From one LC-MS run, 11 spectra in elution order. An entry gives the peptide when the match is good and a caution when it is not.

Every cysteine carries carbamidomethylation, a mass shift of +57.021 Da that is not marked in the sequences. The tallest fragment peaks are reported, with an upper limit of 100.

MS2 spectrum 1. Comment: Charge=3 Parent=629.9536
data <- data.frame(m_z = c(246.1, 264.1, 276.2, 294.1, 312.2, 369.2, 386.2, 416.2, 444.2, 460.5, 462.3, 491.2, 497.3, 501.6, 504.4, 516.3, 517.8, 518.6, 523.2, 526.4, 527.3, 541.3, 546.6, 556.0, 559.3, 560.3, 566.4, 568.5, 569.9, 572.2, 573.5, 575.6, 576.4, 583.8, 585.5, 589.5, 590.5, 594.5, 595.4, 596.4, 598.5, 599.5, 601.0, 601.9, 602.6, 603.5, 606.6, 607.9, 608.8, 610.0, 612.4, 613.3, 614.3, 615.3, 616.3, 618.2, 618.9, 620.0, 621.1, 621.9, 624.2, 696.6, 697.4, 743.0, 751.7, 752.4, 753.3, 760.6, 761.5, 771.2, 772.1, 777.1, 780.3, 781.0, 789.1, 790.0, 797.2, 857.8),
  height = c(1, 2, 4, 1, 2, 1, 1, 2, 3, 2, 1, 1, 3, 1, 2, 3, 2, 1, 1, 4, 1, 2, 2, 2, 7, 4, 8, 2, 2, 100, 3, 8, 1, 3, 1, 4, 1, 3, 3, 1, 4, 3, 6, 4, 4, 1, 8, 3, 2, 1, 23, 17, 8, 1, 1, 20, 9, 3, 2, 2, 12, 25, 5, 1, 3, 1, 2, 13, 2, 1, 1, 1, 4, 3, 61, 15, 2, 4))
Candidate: SSHGQHGSGSGRSSSRGPY
Reliability: 0.99
Labelled peaks: 753.3 is y7, 556.0 is y11 2+, 696.6 is y14 2+, 760.6 is y15 2+, 789.1 is y16 2+, 572.2 is y17 3+, 497.3 is b5, 618.9 is y13-H2O 2+, 624.2 is precursor-H2O 3+

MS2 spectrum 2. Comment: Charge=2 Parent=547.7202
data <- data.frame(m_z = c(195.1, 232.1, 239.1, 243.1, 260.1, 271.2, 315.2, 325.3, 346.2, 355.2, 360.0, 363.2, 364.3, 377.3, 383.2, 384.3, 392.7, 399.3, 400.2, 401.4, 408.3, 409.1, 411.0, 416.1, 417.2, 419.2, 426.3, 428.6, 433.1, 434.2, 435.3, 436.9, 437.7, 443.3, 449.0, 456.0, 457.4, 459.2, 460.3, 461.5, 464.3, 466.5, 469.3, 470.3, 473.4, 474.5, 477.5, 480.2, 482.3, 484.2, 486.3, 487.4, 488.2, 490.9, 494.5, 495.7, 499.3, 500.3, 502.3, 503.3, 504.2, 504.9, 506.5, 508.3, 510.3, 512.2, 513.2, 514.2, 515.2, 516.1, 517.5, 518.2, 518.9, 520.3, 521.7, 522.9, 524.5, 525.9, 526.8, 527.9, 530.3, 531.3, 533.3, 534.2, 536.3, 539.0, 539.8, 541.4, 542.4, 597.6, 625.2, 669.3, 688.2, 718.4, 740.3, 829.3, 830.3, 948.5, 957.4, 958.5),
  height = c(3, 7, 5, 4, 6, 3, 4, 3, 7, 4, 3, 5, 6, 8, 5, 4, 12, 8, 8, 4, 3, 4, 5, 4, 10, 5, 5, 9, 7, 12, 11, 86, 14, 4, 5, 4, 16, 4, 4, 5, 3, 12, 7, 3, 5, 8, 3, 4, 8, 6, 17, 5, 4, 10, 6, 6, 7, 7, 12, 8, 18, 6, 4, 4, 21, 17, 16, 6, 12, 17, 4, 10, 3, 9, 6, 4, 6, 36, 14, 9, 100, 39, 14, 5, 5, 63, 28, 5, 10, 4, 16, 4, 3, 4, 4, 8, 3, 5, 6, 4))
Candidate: HQCRSDEY
Reliability: 0.75
Labelled peaks: 829.3 is y6, 957.4 is y7, 392.7 is b6 2+, 457.4 is b7 2+, 539.0 is precursor-H2O 2+, 830.3 is y6 isotope, 958.5 is y7 isotope

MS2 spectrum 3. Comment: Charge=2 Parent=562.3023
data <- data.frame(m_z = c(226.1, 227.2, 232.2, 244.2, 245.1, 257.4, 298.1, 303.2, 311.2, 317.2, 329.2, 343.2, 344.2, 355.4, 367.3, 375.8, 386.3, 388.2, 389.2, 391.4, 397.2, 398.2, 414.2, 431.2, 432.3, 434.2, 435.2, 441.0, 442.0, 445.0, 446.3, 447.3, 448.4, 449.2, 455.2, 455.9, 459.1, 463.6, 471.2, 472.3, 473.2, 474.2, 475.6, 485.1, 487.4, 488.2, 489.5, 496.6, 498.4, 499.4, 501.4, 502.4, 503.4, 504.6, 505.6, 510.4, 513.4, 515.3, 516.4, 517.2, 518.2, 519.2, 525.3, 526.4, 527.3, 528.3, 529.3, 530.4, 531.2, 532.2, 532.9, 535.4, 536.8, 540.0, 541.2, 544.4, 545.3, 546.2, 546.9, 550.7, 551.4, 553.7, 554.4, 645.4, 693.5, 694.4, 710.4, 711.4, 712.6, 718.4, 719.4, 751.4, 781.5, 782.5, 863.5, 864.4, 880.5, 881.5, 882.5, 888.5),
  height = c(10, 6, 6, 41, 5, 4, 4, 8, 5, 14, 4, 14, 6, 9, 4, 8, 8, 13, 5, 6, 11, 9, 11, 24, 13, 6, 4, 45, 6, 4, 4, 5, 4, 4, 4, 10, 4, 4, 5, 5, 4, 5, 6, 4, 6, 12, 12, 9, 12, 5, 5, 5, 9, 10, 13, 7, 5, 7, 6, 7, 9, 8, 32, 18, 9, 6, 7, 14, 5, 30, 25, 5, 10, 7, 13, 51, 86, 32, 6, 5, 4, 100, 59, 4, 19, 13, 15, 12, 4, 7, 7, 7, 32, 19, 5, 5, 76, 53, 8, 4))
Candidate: NEVAGKHGVGR
Reliability: 0.99
Labelled peaks: 232.2 is y2, 388.2 is y4, 525.3 is y5, 710.4 is y7, 781.5 is y8, 880.5 is y9, 441.0 is y9 2+, 505.6 is y10 2+, 244.2 is b2, 343.2 is b3, 414.2 is b4, 471.2 is b5, 863.5 is y9-NH3, 226.1 is b2-H2O, 397.2 is b4-NH3, 718.4 is b7-H2O, 719.4 is b7-NH3, 386.3 is a4, 553.7 is precursor-H2O 2+, 782.5 is y8 isotope, 881.5 is y9 isotope

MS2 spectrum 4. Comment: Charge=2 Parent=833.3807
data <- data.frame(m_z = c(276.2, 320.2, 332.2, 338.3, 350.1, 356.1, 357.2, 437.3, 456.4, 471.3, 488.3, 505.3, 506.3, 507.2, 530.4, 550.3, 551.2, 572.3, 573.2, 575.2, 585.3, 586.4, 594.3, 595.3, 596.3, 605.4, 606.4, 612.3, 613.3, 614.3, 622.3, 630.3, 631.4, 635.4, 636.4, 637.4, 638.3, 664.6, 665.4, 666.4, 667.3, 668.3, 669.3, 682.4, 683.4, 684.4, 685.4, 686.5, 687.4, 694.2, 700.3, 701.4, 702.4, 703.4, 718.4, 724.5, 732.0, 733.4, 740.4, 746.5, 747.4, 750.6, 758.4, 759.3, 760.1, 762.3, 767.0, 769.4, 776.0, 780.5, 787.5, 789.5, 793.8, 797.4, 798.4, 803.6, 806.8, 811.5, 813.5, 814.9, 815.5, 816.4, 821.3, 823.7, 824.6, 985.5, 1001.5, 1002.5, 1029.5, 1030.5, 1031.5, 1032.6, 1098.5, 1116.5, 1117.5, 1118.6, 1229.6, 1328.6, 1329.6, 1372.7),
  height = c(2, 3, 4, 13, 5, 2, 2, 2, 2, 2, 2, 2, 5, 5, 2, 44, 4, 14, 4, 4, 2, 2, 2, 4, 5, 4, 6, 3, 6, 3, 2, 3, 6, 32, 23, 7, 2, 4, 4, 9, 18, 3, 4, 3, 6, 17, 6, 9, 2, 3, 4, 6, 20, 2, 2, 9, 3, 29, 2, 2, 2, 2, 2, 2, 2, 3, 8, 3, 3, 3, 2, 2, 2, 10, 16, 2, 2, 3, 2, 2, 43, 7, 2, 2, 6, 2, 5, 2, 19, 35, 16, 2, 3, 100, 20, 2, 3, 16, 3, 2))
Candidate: TVHPDPRTPEELCD
Reliability: 0.99
Labelled peaks: 762.3 is y6, 1116.5 is y9, 1328.6 is y11, 733.4 is y12 2+, 338.3 is b3, 550.3 is b5, 803.6 is b7, 767.0 is b13 2+, 276.2 is y2-H2O, 1098.5 is y9-H2O, 724.5 is y12-H2O 2+, 320.2 is b3-H2O, 551.2 is b5 isotope, 1117.5 is y9 isotope, 1329.6 is y11 isotope

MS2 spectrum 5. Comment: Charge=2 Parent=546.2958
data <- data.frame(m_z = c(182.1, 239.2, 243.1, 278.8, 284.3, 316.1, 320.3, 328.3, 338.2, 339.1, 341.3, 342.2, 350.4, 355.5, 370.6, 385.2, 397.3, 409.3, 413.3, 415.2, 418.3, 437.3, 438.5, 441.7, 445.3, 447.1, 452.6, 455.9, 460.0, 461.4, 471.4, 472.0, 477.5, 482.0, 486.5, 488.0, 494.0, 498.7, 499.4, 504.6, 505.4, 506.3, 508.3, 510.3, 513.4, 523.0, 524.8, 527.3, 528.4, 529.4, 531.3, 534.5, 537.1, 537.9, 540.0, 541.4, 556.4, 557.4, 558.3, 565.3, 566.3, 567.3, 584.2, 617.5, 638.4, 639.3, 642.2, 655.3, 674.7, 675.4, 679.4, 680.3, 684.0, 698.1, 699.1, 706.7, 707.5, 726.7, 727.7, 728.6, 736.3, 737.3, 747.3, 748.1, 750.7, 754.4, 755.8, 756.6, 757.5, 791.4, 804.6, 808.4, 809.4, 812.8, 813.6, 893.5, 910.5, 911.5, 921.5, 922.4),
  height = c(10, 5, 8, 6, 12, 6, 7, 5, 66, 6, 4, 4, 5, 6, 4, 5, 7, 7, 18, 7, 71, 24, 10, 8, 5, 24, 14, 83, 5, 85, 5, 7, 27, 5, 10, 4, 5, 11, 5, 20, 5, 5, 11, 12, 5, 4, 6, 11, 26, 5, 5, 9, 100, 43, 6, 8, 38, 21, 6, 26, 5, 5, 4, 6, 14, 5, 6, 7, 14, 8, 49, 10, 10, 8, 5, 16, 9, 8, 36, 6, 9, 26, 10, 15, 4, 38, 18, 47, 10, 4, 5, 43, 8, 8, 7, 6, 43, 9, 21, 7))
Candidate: GILENGAVRY
Reliability: 0.99
Labelled peaks: 182.1 is y1, 338.2 is y2, 437.3 is y3, 508.3 is y4, 565.3 is y5, 679.4 is y6, 808.4 is y7, 921.5 is y8, 461.4 is y8 2+, 284.3 is b3, 413.3 is b4, 527.3 is b5, 655.3 is b7, 754.4 is b8, 910.5 is b9, 455.9 is b9 2+, 791.4 is y7-NH3, 510.3 is b5-NH3, 567.3 is b6-NH3, 638.4 is b7-NH3, 893.5 is b9-NH3, 385.2 is a4, 537.1 is precursor-H2O 2+, 639.3 is b7-NH3 isotope, 680.3 is y6 isotope, 809.4 is y7 isotope, 911.5 is b9 isotope, 922.4 is y8 isotope

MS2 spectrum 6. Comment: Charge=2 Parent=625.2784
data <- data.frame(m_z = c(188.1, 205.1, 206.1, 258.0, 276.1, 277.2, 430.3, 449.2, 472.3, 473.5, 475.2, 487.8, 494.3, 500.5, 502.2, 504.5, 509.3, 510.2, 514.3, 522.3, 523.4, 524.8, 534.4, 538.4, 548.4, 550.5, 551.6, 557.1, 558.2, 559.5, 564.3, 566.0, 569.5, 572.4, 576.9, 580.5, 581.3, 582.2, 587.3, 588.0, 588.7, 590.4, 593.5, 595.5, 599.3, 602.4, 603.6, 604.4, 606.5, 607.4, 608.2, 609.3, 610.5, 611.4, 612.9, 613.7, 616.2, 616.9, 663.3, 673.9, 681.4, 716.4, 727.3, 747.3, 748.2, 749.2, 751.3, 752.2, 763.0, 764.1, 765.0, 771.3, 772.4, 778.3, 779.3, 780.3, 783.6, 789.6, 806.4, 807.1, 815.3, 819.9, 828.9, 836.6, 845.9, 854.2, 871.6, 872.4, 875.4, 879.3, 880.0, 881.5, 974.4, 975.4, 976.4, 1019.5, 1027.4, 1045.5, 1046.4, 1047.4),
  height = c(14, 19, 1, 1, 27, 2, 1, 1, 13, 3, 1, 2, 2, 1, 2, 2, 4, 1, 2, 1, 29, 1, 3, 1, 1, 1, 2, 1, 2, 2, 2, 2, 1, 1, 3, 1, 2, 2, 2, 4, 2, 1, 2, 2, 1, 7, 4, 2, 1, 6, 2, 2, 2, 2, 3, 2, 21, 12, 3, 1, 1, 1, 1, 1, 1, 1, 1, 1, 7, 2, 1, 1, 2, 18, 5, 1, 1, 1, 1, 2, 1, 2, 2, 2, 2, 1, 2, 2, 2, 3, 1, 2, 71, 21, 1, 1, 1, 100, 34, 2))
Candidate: DDFREDPVAW
Reliability: 0.99
Labelled peaks: 205.1 is y1, 276.1 is y2, 472.3 is y4, 587.3 is y5, 534.4 is b4, 663.3 is b5, 778.3 is b6, 974.4 is b8, 1045.5 is b9, 523.4 is b9 2+, 188.1 is y1-NH3, 616.2 is precursor-H2O 2+, 779.3 is b6 isotope, 975.4 is b8 isotope, 1046.4 is b9 isotope

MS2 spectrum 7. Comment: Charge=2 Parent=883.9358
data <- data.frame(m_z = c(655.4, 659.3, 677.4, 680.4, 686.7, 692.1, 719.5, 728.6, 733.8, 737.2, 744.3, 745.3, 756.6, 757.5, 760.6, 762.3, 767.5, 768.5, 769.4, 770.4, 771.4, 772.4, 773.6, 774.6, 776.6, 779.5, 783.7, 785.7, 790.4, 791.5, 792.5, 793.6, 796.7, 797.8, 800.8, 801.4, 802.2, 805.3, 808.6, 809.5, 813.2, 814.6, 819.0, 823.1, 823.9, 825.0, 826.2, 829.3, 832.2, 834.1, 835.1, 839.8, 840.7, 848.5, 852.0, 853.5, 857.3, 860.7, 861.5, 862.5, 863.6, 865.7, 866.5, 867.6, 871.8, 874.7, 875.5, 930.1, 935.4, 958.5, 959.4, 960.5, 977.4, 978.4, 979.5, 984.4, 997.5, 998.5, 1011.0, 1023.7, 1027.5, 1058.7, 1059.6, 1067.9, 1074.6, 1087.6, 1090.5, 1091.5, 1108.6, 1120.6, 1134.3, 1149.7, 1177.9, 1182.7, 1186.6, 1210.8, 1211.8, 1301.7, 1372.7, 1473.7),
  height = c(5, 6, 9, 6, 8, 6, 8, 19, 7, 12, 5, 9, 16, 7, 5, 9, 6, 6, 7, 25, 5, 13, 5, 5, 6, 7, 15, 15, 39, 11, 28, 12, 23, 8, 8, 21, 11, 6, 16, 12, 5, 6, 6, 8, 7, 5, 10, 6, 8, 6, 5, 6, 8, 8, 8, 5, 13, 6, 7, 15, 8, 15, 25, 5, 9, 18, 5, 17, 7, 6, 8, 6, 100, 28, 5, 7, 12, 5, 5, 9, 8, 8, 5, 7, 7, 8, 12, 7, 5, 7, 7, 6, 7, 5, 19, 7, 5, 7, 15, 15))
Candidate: KGPNM(ox)LISTEVN(deam)ATQF
Reliability: 0.98
Labelled peaks: 680.4 is y6, 997.5 is y9, 770.4 is b7, 857.3 is b8, 958.5 is b9, 1087.6 is b10, 1186.6 is b11, 1301.7 is b12, 1372.7 is b13, 1473.7 is b14, 801.4 is b15 2+, 771.4 is b7 isotope, 998.5 is y9 isotope

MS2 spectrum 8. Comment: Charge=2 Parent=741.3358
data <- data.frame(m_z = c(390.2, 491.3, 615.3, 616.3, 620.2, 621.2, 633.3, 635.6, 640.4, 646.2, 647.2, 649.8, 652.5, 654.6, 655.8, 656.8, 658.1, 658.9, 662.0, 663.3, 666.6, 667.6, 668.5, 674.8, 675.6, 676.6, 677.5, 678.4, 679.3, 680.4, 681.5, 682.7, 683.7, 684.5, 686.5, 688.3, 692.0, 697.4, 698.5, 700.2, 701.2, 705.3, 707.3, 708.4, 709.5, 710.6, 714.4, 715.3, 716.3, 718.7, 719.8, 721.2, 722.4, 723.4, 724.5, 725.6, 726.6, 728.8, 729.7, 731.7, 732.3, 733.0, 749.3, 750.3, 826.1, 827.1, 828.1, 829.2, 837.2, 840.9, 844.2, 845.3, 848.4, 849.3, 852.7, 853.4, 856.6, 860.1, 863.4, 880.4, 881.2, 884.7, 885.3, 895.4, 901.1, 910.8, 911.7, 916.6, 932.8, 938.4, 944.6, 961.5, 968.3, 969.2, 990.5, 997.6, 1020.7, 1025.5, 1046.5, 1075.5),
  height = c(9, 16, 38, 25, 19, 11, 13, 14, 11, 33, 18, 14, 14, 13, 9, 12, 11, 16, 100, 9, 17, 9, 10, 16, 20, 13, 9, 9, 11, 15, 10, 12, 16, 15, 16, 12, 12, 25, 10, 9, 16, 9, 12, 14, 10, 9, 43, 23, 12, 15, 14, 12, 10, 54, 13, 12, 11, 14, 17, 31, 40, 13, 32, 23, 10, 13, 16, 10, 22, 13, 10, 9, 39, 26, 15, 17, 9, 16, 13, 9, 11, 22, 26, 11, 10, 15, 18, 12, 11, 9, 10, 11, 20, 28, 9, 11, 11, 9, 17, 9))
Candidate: EFENLVEETSHF isolated at M+1
Reliability: 0.99
Labelled peaks: 390.2 is y3, 491.3 is y4, 620.2 is y5, 749.3 is y6, 848.4 is y7, 961.5 is y8, 1075.5 is y9, 633.3 is b5, 990.5 is b8, 615.3 is b5-H2O, 714.4 is b6-H2O, 731.7 is precursor-H2O 2+, 849.3 is y7 isotope

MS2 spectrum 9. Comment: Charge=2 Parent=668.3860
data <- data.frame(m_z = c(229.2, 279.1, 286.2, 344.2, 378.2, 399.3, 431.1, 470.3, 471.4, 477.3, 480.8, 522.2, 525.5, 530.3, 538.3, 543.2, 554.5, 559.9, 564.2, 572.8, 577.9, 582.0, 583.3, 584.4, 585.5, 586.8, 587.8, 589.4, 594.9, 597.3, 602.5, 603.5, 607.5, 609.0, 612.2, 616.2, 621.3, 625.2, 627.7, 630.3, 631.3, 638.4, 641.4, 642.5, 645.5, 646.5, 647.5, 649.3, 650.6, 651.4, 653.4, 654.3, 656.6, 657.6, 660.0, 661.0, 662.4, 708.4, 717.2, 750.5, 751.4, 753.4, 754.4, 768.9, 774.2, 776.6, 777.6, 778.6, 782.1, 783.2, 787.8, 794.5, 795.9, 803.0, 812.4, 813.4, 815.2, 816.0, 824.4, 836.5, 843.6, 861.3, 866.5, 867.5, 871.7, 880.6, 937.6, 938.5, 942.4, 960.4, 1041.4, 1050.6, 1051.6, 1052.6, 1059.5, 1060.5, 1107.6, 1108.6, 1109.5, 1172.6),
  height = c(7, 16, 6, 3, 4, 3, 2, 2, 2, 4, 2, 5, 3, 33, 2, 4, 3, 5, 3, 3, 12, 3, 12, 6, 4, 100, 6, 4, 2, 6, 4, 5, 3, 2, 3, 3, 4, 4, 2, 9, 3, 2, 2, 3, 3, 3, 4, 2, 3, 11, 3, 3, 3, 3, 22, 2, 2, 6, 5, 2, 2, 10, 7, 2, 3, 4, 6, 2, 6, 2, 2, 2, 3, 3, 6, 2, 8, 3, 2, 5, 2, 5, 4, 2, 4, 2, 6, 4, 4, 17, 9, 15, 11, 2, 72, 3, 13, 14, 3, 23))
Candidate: RLAELPADALGPL
Reliability: 0.90
Labelled peaks: 229.2 is y2, 286.2 is y3, 399.3 is y4, 753.4 is y8, 583.3 is b5, 751.4 is b7, 937.6 is b9, 1050.6 is b10, 1107.6 is b11, 638.4 is y7-H2O, 662.4 is b6-H2O, 584.4 is b5 isotope, 938.5 is b9 isotope, 1051.6 is b10 isotope

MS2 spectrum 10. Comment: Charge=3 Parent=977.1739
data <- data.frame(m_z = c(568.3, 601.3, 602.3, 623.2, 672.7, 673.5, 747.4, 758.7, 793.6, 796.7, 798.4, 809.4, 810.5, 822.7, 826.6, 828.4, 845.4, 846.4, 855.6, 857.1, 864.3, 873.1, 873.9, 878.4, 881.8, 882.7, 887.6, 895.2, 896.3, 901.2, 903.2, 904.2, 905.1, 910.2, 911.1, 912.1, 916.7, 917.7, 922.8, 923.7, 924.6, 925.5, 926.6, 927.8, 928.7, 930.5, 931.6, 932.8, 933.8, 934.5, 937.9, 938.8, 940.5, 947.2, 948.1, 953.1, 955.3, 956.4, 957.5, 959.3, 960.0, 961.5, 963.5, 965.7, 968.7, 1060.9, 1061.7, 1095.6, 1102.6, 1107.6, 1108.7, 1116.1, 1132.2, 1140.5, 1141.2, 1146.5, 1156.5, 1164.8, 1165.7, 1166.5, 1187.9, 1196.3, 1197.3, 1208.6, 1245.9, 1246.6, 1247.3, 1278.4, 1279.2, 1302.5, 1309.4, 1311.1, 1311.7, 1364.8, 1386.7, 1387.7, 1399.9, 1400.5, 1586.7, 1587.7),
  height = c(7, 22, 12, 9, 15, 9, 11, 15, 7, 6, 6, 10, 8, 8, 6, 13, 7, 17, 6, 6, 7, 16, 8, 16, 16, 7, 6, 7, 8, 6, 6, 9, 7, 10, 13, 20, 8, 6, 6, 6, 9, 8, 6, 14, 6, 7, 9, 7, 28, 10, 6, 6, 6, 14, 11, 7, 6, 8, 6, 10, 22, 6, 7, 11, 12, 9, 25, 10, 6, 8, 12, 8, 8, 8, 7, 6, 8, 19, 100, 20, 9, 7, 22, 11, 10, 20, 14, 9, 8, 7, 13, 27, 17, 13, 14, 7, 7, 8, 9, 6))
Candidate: LSLPEVRQAIHVGN(deam)QTFNDGTIVEKY
Reliability: 0.80
Also possible: LSLPEVRQAIHVGNQ(deam)TFNDGTIVEKY (confidence 0.05)
Positional isomers that this scan does not fully resolve.
Labelled peaks, taking the likeliest candidate: 809.4 is y7, 924.6 is y8, 1586.7 is y14, 912.1 is y16 2+, 968.7 is y17 2+, 923.7 is b8, 1107.6 is b10, 672.7 is b12 2+, 822.7 is b15 2+, 1060.9 is b19 2+, 1140.5 is b21 2+, 1246.6 is b23 2+, 1311.1 is b24 2+, 873.1 is b16 2+ or y23 3+, 1587.7 is y14 isotope

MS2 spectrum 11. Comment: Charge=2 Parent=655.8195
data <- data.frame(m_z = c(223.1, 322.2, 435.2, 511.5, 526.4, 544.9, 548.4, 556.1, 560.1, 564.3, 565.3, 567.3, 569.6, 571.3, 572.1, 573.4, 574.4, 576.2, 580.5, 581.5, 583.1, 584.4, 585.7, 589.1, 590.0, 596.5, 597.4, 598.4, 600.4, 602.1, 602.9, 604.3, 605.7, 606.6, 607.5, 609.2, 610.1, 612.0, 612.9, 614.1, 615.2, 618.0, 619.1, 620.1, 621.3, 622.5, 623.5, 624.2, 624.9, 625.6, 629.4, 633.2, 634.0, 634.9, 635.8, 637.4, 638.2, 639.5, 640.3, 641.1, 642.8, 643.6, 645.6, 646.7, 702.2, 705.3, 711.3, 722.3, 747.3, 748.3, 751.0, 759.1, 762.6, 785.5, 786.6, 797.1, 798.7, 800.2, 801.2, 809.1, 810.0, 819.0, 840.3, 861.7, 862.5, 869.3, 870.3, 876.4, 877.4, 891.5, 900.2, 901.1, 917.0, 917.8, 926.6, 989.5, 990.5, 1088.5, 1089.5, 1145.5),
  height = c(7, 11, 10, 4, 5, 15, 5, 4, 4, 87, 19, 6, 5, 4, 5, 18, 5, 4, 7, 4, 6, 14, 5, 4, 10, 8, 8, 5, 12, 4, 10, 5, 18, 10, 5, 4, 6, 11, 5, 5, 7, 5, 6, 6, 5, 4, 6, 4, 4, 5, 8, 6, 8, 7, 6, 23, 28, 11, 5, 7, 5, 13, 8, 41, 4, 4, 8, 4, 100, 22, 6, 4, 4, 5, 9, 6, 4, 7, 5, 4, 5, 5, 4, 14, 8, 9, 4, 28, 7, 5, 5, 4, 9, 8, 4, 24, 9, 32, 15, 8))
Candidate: FEPPEFEIVGF
Reliability: 0.99
Labelled peaks: 223.1 is y2, 322.2 is y3, 435.2 is y4, 564.3 is y5, 711.3 is y6, 600.4 is b5, 747.3 is b6, 876.4 is b7, 989.5 is b8, 1088.5 is b9, 646.7 is precursor-H2O 2+, 565.3 is y5 isotope, 748.3 is b6 isotope, 877.4 is b7 isotope, 990.5 is b8 isotope, 1089.5 is b9 isotope

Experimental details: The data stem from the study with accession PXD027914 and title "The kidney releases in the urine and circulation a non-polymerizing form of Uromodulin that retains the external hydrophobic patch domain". Source organism: Homo sapiens. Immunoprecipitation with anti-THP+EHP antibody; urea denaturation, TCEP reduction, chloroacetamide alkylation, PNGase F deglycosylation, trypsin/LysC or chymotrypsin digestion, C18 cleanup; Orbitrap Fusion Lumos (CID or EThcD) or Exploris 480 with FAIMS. Experimental condition: method: Orbitrap Fusion Lumos, chymotrypsin digest, CID. Peptides were produced with chymotrypsin as the protease. Fragmented using CID. Fragments were measured at unit resolution, so match them within 0.5 m/z.